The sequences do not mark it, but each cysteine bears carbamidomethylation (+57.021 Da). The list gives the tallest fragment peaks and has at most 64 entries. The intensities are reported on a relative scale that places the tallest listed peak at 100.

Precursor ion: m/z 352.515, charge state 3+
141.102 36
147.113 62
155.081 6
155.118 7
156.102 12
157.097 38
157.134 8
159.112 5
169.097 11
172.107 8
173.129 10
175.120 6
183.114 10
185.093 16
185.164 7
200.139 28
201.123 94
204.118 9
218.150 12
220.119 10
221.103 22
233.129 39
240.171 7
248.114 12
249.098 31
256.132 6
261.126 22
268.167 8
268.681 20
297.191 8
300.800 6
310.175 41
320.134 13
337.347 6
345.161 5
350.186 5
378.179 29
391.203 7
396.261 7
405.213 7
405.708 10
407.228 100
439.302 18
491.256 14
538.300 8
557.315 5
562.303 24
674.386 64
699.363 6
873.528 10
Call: DIQHAICAK [0.99]
Elemental formula: C44H74N14O14S
Matched intensity: 29%
From protein: Estradiol 17-beta-dehydrogenase 2 (Hsd17b2, Q62730)
Taxon: Rattus norvegicus
Observed mass: 1054.523 Da
Peak identities: 201.123 -> a2; 147.113 -> y1; 378.179 -> y3; 200.139 -> y2-H2O; 562.303 -> y5; 218.150 -> y2; 405.708 -> y7-NH3²⁺; 699.363 -> y6; 345.161 -> int. AIC; 350.186 -> y6²⁺

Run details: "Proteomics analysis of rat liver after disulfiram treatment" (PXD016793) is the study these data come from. The sample material stems from Rattus norvegicus. Experimental condition: strain: Sprague-Dawley; material: liver; treatment: disulfiram; dose: 100 mg/kg body weight; medium: standard diet; time: 12 weeks. Proteolysis was carried out with trypsin. How were the spectra acquired? On Q Exactive, using HCD.